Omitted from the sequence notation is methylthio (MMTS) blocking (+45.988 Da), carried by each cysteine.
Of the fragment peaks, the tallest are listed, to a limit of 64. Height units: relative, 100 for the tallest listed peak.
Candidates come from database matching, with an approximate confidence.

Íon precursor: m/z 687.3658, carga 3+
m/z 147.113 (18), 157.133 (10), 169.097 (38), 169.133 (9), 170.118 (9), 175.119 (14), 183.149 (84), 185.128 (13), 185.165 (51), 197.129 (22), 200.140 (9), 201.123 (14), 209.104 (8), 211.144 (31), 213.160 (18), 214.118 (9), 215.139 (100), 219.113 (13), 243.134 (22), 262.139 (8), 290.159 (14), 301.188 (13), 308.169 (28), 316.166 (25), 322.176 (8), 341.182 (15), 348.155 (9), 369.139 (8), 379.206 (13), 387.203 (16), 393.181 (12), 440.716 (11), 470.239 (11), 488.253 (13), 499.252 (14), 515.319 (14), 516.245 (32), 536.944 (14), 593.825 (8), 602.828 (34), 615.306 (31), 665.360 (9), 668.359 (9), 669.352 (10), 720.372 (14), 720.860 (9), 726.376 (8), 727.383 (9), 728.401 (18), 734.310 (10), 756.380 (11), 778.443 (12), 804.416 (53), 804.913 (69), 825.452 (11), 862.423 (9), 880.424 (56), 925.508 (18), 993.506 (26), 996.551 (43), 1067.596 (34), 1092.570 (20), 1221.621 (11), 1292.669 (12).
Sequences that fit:
1. EIPLPAFAEVLPDKFMDK | 0.99
Mass error: +2.7 ppm
Share of listed intensity explained: 46%
Bond coverage: 11 of 17
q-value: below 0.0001
Protein match: Phenoloxidase 1-like (LOC103506841, A0A3Q0ISK4)
Position in protein: 22-39
Precursor neutral mass: 2059.076 Da
Order not fixed by the main ion series: E1-I2, P3-L4, P5-A6, P12-F15
Fragment ions: 147.113 [y1], 215.139 [a2], 243.134 [b2], 262.139 [y2], 316.166 [internal PAF], 322.176 [b3-H2O], 341.182 [internal PDK], 348.155 [internal FAE], 387.203 [internal PAFA], 393.181 [y3], 440.716 [y7++], 488.253 [y8-H2O++], 516.245 [internal PAFAE], 720.372 [y12++], 804.416 [y14++], 804.913 [y14++ iso1], 825.452 [b15-H2O++], 862.423 [y7-H2O], 880.424 [y7], 993.506 [y8], 1067.596 [b10], 1092.570 [y9], 1221.621 [y10], 1292.669 [y11]

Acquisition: organism=Diaphorina citri. Protease for the digest: trypsin. Measured on Q Exactive.